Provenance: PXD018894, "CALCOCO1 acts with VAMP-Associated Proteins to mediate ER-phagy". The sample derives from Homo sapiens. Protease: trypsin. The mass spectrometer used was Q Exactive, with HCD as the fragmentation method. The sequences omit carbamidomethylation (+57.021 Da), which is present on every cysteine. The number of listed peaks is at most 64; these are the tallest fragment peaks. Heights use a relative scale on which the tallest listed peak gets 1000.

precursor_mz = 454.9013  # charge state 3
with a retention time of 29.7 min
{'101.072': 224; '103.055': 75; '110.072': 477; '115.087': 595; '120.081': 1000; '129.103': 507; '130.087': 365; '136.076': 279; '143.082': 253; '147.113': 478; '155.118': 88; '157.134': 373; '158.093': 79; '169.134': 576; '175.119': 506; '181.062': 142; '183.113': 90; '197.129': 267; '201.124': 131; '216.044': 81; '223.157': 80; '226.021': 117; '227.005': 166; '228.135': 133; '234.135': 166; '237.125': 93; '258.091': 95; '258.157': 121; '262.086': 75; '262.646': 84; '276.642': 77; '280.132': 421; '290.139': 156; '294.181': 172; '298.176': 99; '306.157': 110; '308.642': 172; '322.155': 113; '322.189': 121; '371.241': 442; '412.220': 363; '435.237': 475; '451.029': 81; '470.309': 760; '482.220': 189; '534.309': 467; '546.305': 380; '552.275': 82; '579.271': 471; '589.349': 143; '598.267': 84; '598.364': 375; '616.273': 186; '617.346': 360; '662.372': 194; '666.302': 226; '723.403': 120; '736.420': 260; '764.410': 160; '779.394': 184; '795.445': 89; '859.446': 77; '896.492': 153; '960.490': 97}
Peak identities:
m/z 175.12: y1 +R
m/z 322.16: y2 +M(+15.99)
m/z 435.24: y3 +L
m/z 534.31: y4 +V
m/z 662.37: y6 +GA
m/z 143.08: b2 +AA
m/z 158.09: y1-NH3
m/z 258.16: y2-CH4SO
m/z 371.24: y3-CH4SO
m/z 470.31: y4-CH4SO
m/z 598.36: y6-CH4SO
m/z 859.45: y9-CH4SO
m/z 960.49: y10-CH4SO
m/z 115.09: a2
Top hit: AAPVTGGM(+15.99)GAVLM(+15.99)R (confidence 0.90)
Modifications: oxidation on M8 and oxidation on M13
Monoisotopic mass: 1361.6795 Da
Intensity explained: 29%
Bonds covered: 6 of 13
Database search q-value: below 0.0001
Source protein: Protein SON (SON, P18583)
Position in protein: 2301-2314
Taxon: Homo sapiens
Neutral mass: 1361.682 Da